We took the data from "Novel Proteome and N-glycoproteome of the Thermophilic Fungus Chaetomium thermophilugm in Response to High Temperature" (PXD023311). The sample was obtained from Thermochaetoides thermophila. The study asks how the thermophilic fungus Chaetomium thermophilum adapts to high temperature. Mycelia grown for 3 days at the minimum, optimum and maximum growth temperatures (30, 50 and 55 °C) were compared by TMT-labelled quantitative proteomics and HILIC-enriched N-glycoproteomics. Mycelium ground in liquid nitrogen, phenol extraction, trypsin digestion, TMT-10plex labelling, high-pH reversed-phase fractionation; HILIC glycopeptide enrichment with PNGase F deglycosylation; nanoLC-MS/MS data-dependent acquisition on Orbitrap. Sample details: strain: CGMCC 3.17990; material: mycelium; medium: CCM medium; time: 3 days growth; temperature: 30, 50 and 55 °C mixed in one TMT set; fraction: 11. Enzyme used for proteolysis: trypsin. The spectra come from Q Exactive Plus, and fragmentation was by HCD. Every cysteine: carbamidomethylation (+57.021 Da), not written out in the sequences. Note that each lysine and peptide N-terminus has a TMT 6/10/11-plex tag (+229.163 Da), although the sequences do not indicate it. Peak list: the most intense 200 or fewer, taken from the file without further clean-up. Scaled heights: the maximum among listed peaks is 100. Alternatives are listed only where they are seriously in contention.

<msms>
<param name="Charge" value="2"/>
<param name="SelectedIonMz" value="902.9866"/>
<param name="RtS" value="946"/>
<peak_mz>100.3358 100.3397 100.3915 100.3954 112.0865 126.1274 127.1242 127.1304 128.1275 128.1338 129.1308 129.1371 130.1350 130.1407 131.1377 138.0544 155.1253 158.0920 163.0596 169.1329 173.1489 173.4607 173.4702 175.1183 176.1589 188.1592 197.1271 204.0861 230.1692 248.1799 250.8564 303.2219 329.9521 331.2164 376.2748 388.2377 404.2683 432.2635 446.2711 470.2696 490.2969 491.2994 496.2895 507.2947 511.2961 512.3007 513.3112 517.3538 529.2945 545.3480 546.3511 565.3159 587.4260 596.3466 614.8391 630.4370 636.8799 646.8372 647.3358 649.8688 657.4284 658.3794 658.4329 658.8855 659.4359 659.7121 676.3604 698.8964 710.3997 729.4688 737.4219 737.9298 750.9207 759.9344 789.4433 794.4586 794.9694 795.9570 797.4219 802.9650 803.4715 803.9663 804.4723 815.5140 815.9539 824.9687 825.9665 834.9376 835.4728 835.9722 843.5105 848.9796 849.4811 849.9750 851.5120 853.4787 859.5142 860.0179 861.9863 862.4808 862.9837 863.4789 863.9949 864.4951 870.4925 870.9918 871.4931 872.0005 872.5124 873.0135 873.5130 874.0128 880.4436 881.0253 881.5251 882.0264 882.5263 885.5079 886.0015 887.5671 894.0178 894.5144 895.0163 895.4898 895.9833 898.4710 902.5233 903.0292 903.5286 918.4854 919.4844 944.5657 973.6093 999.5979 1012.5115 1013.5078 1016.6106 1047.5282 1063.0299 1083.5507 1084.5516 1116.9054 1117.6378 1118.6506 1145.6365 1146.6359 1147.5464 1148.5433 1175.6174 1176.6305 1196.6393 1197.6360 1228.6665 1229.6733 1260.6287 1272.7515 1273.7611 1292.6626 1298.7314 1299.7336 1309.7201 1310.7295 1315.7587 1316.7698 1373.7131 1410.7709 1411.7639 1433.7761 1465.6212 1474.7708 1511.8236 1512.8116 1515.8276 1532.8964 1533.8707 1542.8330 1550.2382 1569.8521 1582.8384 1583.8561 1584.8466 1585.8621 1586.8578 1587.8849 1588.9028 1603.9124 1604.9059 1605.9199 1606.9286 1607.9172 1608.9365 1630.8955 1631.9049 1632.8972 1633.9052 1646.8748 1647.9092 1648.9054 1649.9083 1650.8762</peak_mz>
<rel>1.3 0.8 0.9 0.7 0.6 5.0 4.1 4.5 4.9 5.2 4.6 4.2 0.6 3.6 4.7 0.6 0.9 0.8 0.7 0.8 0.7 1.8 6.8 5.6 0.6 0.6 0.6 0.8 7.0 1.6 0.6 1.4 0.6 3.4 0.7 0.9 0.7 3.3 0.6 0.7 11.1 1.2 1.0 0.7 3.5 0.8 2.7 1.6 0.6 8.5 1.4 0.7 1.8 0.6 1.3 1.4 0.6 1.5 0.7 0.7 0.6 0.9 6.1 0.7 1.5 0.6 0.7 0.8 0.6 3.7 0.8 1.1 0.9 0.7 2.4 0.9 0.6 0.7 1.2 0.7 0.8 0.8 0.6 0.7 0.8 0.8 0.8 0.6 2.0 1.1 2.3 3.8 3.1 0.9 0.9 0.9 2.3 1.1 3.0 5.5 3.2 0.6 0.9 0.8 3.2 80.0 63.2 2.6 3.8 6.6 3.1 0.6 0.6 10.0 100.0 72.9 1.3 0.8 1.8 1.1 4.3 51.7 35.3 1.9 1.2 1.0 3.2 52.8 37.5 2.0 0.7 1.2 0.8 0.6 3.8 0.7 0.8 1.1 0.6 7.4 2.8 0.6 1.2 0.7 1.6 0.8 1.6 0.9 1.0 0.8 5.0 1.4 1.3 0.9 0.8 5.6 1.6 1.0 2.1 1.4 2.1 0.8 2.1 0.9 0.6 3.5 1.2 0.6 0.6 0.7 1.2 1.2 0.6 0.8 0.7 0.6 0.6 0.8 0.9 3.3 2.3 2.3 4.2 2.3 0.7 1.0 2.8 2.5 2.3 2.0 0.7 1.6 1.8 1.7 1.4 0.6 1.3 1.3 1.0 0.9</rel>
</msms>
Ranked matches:
- TTLIANTSNM[Oxidation]PVAAR 0.90
Modifications: oxidation on M10 | Formula: C73[13C]4H134N21[15N]O25S | Calculated mass: 1803.9716 Da | Explained intensity: 34% | Bond coverage: 10 of 14 | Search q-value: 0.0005 | Protein: V-type proton ATPase catalytic subunit A (CTHT_0027860, G0S792) | Position in protein: 507-521 | Organism: Chaetomium thermophilum | Precursor neutral mass: 1803.959 Da | Order taken from the database: S8-N9, P11-A14
Peak identities: 112.0865 [imm(R-NH3)], 126.1274 [reporter], 127.1242 [reporter], 127.1304 [reporter], 128.1275 [reporter], 128.1338 [reporter], 129.1308 [reporter], 129.1371 [reporter], 130.1350 [reporter], 130.1407 [reporter], 131.1377 [reporter], 158.0920 [y1-NH3], 175.1183 [y1], 230.1692 [cleaved tag], 303.2219 [a1], 331.2164 [b1], 404.2683 [a2], 432.2635 [b2], 496.2895 [y5-NH3], 513.3112 [y5], 517.3538 [a3], 545.3480 [b3], 546.3511 [b3 iso1], 596.3466 [y6-CH4SO], 630.4370 [a4], 658.4329 [b4], 659.4359 [b4 iso1], 729.4688 [b5], 797.4219 [y8-CH4SO], 815.5140 [a6], 843.5105 [b6], 870.9918 [parent-CH4SO++], 871.4931 [parent-CH4SO++ iso1], 872.0005 [parent-CH4SO++ iso2], 898.4710 [y9-CH4SO], 944.5657 [b7], 1012.5115 [y10-CH4SO], 1013.5078 [y10-CH4SO iso1], 1083.5507 [y11-CH4SO], 1084.5516 [y11-CH4SO iso1], 1117.6378 [a9], 1118.6506 [a9 iso1], 1145.6365 [b9], 1146.6359 [b9 iso1], 1147.5464 [y11], 1148.5433 [y11 iso1], 1196.6393 [y12-CH4SO], 1197.6360 [y12-CH4SO iso1], 1228.6665 [b10-CH4SO], 1229.6733 [b10-CH4SO iso1], 1260.6287 [y12], 1292.6626 [b10], 1309.7201 [y13-CH4SO], 1310.7295 [y13-CH4SO iso1], 1373.7131 [y13], 1410.7709 [y14-CH4SO], 1411.7639 [y14-CH4SO iso1], 1474.7708 [y14]